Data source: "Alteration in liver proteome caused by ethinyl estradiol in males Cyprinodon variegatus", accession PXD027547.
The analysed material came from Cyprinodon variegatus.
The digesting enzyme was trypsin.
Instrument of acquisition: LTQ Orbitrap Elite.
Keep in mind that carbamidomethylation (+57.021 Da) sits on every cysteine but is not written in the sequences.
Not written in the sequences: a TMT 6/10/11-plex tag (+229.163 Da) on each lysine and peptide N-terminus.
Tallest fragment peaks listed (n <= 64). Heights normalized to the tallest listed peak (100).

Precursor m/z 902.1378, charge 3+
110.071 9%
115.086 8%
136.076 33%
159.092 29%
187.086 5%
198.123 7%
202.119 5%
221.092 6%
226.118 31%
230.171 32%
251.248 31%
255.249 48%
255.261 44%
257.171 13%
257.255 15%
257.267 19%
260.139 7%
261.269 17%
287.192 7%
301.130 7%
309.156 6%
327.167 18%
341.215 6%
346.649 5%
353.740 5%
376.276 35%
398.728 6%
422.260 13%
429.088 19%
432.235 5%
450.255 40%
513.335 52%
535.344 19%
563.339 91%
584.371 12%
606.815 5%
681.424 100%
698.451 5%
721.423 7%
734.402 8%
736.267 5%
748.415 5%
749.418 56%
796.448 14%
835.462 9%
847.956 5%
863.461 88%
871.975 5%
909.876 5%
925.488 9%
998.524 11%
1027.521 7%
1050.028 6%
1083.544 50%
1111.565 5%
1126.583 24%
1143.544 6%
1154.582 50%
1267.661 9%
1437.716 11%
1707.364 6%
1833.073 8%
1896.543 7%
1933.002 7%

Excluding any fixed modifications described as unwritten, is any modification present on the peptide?
None to report.

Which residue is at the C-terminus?
The residue is lysine (K).

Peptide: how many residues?
The peptide is 19 residues long.

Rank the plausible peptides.
GYIWNYGAIPQTWEDPAHK
Posterior probability: 0.99
Alternative assignments: none found

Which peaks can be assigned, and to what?
376.276 = y1 | 513.335 = y2 | 257.171 = y2²⁺ | 584.371 = y3 | 681.424 = y4 | 341.215 = y4²⁺ | 796.448 = y5 | 398.728 = y5²⁺ | 925.488 = y6 | 1111.565 = y7 | 606.815 = y8²⁺ | 287.192 = b1 | 450.255 = b2 | 563.339 = b3 | 749.418 = b4 | 863.461 = b5 | 1083.544 = b7 | 1154.582 = b8 | 1267.661 = b9 | 422.260 = a2 | 535.344 = a3 | 721.423 = a4 | 835.462 = a5 | 1126.583 = a8 | 198.123 = int(PQ-CO) | 221.092 = int(YG) | 226.118 = int(PQ) | 301.130 = int(WN) | 309.156 = int(PQT-H2O) | 327.167 = int(PQT) | 110.071 = imm. H | 136.076 = imm. Y | 159.092 = imm. W | 230.171 = cleaved tag

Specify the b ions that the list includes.
b1, b2, b3, b4, b5, b7, b8 and b9.